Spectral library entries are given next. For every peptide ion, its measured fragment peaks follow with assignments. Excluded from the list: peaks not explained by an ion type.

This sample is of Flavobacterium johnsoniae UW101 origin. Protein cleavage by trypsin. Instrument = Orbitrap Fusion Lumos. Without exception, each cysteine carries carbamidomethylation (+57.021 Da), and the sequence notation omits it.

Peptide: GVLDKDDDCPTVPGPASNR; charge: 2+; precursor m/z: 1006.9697
- 175.12[2] (y1)
- 226.12[4] (internal-GPA)
- 244.13[4] (internal-DK)
- 270.18[3] (b3)
- 276.06[2] (internal-DC)
- 359.16[3] (internal-DKD)
- 474.18[3] (internal-DKDD)
- 544.28[4] (y5)
- 601.30[6] (y6)
- 628.33[6] (b6)
- 681.33[7] (y7-17)
- 698.36[100] (y7)
- 797.42[5] (y8)
- 814.87[3] (y15(2+))
- 858.38[6] (b8)
- 898.47[5] (y9)
- 978.50[3] (y10-17)
- 995.52[32] (y10)
- 1000.40[3] (b9-18)
- 1018.41[6] (b9)
- 1155.55[20] (y11)
- 1270.58[8] (y12)
- 1297.56[3] (b12-18)
- 1315.58[5] (b12)
- 1316.59[5] (b12 13C)
- 1385.60[8] (y13)
- 1500.63[10] (y14)
- 1628.72[3] (y15)
Confidence: 99%